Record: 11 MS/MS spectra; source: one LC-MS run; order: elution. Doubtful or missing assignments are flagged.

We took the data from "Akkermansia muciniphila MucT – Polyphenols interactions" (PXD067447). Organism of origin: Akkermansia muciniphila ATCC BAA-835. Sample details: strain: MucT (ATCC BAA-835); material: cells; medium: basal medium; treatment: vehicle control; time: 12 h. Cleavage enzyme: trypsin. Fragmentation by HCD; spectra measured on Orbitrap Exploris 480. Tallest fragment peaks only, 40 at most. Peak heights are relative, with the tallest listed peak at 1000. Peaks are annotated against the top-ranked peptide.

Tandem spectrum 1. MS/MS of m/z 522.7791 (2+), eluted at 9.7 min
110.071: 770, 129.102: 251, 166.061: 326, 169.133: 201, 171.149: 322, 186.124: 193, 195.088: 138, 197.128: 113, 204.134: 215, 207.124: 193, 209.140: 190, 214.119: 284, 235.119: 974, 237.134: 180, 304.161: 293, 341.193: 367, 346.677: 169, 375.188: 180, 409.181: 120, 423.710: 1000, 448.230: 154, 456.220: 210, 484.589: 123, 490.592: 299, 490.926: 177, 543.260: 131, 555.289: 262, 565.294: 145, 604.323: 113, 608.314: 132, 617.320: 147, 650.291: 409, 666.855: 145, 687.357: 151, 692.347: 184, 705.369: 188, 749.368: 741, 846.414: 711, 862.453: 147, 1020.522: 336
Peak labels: 304.161 is y2 +ER, 650.291 is y5 +KCD, 749.368 is y6 +V, 375.188 is y6²⁺, 846.414 is y7 +P, 423.710 is y7²⁺, 171.149 is a2, 543.260 is internal-PVKCD
Plausible peptides:
* VVPVKCDER [0.98]
Modified residues: none
Mass error: +0.3 ppm
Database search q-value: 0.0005

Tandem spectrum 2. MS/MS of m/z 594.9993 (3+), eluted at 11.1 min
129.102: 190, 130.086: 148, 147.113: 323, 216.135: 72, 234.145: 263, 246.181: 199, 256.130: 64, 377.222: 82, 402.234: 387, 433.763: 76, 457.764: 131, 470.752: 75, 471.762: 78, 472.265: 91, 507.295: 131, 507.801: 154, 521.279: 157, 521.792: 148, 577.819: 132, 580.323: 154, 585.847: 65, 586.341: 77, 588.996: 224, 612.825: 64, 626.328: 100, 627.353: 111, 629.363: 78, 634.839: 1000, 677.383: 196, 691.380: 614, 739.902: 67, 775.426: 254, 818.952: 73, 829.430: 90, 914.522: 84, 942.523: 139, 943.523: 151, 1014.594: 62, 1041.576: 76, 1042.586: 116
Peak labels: 147.113 is y1 +K, 402.234 is y4 +PSA, 634.839 is b12²⁺, 691.380 is b13²⁺ +I, 739.902 is b14²⁺ +P, 818.952 is b16²⁺ +SA, 129.102 is y1-H2O, 130.086 is y1-NH3, 626.328 is b12-NH3²⁺, 588.996 is p-H2O³⁺, 256.130 is internal-PSA
Plausible peptides:
* RTVDGWLSAGKPIPSAK [0.80]

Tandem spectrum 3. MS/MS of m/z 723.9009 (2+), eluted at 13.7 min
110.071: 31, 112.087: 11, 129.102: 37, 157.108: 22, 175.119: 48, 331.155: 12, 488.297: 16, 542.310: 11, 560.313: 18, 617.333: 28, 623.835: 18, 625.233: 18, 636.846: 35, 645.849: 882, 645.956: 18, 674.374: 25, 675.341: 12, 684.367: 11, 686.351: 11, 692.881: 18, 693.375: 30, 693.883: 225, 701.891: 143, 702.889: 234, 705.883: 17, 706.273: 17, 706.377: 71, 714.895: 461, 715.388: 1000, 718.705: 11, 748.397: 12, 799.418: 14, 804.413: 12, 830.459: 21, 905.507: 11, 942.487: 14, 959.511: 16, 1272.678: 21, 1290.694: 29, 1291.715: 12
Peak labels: 175.119 is y1 +R, 560.313 is y6, 830.459 is y9 +GGR, 959.511 is y10 +E, 488.297 is b4, 617.333 is b5 +E, 674.374 is b6 +G, 1272.678 is b13, 636.846 is b13²⁺, 157.108 is y1-H2O, 542.310 is y6-H2O, 942.487 is y10-NH3, 714.895 is p-H2O²⁺, 715.388 is p-NH3²⁺, 112.087 is imm R-NH3
Plausible peptides:
* FAIREGGRTVGAGR [0.90]
Modified residues: none
Mass error: +1.5 ppm
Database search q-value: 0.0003

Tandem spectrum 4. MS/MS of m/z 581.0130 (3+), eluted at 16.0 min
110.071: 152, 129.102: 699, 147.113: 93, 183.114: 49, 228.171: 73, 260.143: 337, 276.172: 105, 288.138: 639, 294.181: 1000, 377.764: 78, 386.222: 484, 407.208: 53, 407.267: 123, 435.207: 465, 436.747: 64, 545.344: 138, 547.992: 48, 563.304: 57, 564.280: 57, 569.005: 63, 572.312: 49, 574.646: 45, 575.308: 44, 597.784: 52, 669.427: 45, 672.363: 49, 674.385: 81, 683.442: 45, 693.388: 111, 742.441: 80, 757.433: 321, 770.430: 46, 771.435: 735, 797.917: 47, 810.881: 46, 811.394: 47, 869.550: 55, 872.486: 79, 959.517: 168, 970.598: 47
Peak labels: 147.113 is y1 +K, 545.344 is y4 +LRE, 674.385 is y5 +E, 771.435 is y6 +P, 386.222 is y6²⁺, 872.486 is y7 +T, 436.747 is y7²⁺, 959.517 is y8 +S, 693.388 is y12²⁺, 757.433 is y13²⁺ +K, 547.992 is y14³⁺ +K, 228.171 is b2 +VK, 669.427 is b6, 869.550 is b8 +LS, 970.598 is b9 +T, 129.102 is y1-H2O
Plausible peptides:
* VKKLEALSTPELREK [0.99]
Modified residues: none
Mass error: +1.5 ppm
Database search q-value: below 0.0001

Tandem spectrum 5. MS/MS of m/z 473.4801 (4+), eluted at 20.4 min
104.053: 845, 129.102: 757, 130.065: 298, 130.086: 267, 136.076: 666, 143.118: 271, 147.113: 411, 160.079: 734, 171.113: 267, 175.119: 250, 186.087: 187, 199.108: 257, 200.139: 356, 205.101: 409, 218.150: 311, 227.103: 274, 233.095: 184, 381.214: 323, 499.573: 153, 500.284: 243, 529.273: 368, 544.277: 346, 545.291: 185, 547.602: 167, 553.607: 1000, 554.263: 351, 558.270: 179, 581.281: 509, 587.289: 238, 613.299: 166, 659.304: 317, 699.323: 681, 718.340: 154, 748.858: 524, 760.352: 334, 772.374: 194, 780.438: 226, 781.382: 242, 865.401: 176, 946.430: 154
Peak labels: 147.113 is y1 +K, 218.150 is y2 +A, 381.214 is y3 +Y, 544.277 is y4 +Y, 659.304 is y5 +D, 760.352 is y6 +T, 946.430 is y7 +W, 781.382 is y12²⁺, 553.607 is y13³⁺ +P, 587.289 is y14³⁺ +T, 233.095 is b2 +MT, 129.102 is y1-H2O, 130.086 is y1-NH3, 200.139 is y2-H2O, 772.374 is y12-H2O²⁺, 205.101 is a2, 171.113 is internal-TP-CO, 199.108 is internal-TP, 227.103 is internal-PE, 104.053 is imm M, 136.076 is imm Y
Plausible peptides:
* MTPEEKKTWTDYYAK [0.99]
Modified residues: none
Mass error: +2.3 ppm
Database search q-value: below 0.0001

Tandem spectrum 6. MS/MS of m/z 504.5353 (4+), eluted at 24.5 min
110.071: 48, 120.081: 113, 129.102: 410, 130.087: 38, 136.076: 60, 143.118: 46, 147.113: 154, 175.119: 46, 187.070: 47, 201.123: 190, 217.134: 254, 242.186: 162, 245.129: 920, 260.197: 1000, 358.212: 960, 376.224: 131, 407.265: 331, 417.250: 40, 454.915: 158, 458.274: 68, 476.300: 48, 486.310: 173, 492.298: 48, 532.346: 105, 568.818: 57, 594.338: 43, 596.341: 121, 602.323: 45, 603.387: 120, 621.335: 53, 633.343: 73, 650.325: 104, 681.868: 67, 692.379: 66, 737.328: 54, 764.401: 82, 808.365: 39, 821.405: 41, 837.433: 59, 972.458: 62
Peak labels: 147.113 is y1 +K, 532.346 is y5, 603.387 is y6 +A, 596.341 is y16³⁺, 972.458 is b8, 650.325 is b11²⁺ +KQA, 129.102 is y1-H2O, 130.087 is y1-NH3, 201.123 is a2
Plausible peptides:
* DISREELEKQALASAKVK [0.90]
Modified residues: none
Mass error: +3.1 ppm
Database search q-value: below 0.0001

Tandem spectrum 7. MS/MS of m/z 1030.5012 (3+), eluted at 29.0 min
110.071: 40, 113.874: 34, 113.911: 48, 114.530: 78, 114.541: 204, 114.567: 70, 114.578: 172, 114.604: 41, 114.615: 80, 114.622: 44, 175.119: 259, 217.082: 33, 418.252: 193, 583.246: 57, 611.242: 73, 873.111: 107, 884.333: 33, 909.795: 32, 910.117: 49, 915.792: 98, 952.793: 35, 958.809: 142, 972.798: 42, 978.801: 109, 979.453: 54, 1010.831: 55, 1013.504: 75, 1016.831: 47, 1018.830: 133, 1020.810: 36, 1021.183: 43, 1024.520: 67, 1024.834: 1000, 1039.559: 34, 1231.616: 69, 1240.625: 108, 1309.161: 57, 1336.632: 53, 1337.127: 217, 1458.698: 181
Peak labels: 175.119 is y1 +R, 418.252 is y3 +SR, 217.082 is b2 +SE, 611.242 is b5 +EQH, 884.333 is b8 +GSE, 1336.632 is b25²⁺, 1231.616 is y23-NH3²⁺, 583.246 is a5, 110.071 is imm H
Plausible peptides:
* SEEQHGSEENGGIRINKFLASCGIDSRR [0.60]

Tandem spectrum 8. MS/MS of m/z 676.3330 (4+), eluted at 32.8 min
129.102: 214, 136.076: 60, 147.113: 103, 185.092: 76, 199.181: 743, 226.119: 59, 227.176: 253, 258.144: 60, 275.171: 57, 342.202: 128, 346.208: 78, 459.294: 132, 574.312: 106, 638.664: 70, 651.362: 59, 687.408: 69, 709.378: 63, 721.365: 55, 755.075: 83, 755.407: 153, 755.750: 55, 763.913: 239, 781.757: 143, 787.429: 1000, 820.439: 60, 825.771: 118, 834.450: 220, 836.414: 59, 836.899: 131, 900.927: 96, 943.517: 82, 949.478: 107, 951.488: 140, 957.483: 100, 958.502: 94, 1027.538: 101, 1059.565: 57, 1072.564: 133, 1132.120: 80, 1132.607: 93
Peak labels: 836.899 is y15²⁺, 900.927 is y16²⁺ +Q, 957.483 is y17²⁺ +L, 136.076 is imm Y
Plausible peptides:
* ETGPAGLYLQGMGVDRKDFNSFGSR [0.60]
Probably co-isolated: LLDPPLHEFLPQTKEQQLDLAQK/4 at m/z 676.12, with 147.113 is y1, 227.176 is b2, 275.171 is y2, 342.202 is b3, 346.208 is y3, 459.294 is y4, 687.408 is y6, 943.517 is y8, 1072.564 is y9

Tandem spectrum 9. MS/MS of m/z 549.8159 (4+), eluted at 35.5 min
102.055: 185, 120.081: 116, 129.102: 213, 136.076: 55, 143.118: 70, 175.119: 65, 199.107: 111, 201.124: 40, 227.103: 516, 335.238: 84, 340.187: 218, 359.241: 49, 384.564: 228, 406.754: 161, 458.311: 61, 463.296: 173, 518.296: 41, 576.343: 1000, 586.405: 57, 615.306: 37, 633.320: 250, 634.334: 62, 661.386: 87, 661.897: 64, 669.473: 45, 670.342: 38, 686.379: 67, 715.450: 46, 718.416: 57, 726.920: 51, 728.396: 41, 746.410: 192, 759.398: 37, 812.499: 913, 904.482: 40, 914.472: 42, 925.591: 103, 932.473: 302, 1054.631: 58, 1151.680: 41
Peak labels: 175.119 is y1 +R, 359.241 is y3 +AL, 458.311 is y4 +V, 586.405 is y5 +K, 715.450 is y6 +E, 812.499 is y7 +P, 406.754 is y7²⁺, 925.591 is y8 +I, 463.296 is y8²⁺, 1054.631 is y9 +E, 1151.680 is y10 +P, 576.343 is y10²⁺, 384.564 is y10³⁺, 518.296 is b4, 633.320 is b5 +D, 746.410 is b6 +L, 932.473 is b8 +EG, 728.396 is b6-H2O, 718.416 is a6, 904.482 is a8, 199.107 is internal-PE-CO, 227.103 is internal-PE, 340.187 is internal-LPE, 102.055 is imm E, 120.081 is imm F
Plausible peptides:
* KIFEDLEGLPEIPEKVALR [0.99]
Modified residues: none
Mass error: +6.5 ppm
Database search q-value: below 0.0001

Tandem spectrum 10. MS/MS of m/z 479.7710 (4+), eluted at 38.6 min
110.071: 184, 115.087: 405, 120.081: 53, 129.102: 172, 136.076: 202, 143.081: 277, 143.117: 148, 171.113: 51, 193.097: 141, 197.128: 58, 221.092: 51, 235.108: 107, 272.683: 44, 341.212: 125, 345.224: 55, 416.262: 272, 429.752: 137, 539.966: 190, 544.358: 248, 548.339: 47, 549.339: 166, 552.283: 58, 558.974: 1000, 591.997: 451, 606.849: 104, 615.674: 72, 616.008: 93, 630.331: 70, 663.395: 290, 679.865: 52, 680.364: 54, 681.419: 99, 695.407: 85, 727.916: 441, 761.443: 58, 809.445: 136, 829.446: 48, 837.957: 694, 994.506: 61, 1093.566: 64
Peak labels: 345.224 is y3 +LGR, 416.262 is y4 +A, 544.358 is y5 +K, 272.683 is y5²⁺, 681.419 is y6 +H, 341.212 is y6²⁺, 549.339 is y9²⁺ +RFL, 606.849 is y10²⁺ +D, 663.395 is y11²⁺ +L, 727.916 is y12²⁺ +E, 809.445 is y13²⁺ +Y, 539.966 is y13³⁺, 837.957 is y14²⁺ +G, 558.974 is y14³⁺, 591.997 is y15³⁺ +V, 615.674 is y16³⁺ +A, 143.081 is b2 +AA, 829.446 is y14-NH3²⁺, 115.087 is a2, 143.117 is internal-AV-CO, 171.113 is internal-AV, 193.097 is internal-GY-CO, 221.092 is internal-GY, 110.071 is imm H, 120.081 is imm F, 136.076 is imm Y, 616.008 is y16³⁺ iso1
Plausible peptides:
* AAVGYELDRFLHKALGR [0.99]
Modified residues: none
Mass error: +6.3 ppm
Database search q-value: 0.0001

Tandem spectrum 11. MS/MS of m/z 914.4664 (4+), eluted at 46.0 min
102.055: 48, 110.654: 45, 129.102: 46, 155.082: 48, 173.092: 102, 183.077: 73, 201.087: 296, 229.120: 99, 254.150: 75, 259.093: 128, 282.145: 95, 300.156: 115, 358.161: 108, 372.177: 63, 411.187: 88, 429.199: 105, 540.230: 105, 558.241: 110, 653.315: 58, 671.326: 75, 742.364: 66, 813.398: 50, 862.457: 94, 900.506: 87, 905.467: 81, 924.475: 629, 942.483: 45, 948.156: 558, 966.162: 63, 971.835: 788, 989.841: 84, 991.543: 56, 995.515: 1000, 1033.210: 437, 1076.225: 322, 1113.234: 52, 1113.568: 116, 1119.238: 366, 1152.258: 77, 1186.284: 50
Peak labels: 991.543 is y10, 900.506 is y16²⁺, 862.457 is y22³⁺, 905.467 is y23³⁺ +E, 924.475 is y24³⁺ +G, 948.156 is y25³⁺ +A, 971.835 is y26³⁺ +A, 995.515 is y27³⁺ +A, 1033.210 is y28³⁺ +L, 1076.225 is y29³⁺ +E, 1119.238 is y30³⁺ +E, 1152.258 is y31³⁺ +V, 201.087 is b2 +EA, 300.156 is b3 +V, 429.199 is b4 +E, 558.241 is b5 +E, 671.326 is b6 +L, 742.364 is b7 +A, 813.398 is b8 +A, 183.077 is b2-H2O, 282.145 is b3-H2O, 411.187 is b4-H2O, 540.230 is b5-H2O, 653.315 is b6-H2O, 102.055 is a1, 173.092 is a2, 229.120 is internal-VE, 259.093 is internal-EE, 358.161 is internal-VEE, 372.177 is internal-EEL
Plausible peptides:
* EAVEELAAAGEWQELNDRFYKTLAFGTGGLRGR [0.90]
Modified residues: none
Mass error: +3.8 ppm
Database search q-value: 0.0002